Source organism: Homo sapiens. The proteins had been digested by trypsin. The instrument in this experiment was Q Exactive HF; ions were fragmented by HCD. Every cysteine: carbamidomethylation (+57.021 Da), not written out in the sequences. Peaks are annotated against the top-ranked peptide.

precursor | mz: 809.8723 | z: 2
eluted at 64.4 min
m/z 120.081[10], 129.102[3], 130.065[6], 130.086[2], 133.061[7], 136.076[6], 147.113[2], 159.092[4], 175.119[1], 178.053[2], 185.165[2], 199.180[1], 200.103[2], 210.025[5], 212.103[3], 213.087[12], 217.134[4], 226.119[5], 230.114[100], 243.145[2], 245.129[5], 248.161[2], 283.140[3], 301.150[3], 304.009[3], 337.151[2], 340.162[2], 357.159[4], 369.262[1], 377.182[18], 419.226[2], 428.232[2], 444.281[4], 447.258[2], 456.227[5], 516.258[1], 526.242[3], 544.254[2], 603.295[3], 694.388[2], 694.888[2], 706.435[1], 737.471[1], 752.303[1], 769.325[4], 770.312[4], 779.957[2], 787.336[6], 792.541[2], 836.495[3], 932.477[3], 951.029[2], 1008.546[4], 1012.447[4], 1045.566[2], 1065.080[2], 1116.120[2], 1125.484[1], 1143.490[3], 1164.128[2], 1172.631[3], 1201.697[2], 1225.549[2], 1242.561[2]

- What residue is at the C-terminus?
  Asparagine, symbol N.

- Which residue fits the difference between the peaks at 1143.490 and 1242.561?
  A residue mass of 99.068, that of valine (V), matches the observed gap of 99.071.

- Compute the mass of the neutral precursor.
  Multiplying (m/z − 1.00728) by 2 gives a neutral mass of 1617.730 Da.

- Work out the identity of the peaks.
  y(1) 133.061 | y(3) 377.182 | b(3) 230.114 | b(4) 301.150 | b(6) 544.254 | b(8) 787.336 | b(10) 1012.447 | b(11) 1143.490 | b(12) 1242.561 | y(2)-NH3 213.087 | b(3)-H2O 212.103 | b(4)-H2O 283.140 | b(5)-H2O 340.162 | b(6)-H2O 526.242 | b(8)-H2O 769.325 | b(8)-NH3 770.312 | b(11)-H2O 1125.484 | a(6) 516.258 | int. FP-CO 217.134 | int. PQ 226.119 | int. FP 245.129 | int. PQM 357.159 | int. PQMV 456.227 | int. PQMVF 603.295 | imm. F 120.081 | imm. W 159.092

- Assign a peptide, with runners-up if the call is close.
  AGTAGWNEPQMVFPN - 0.99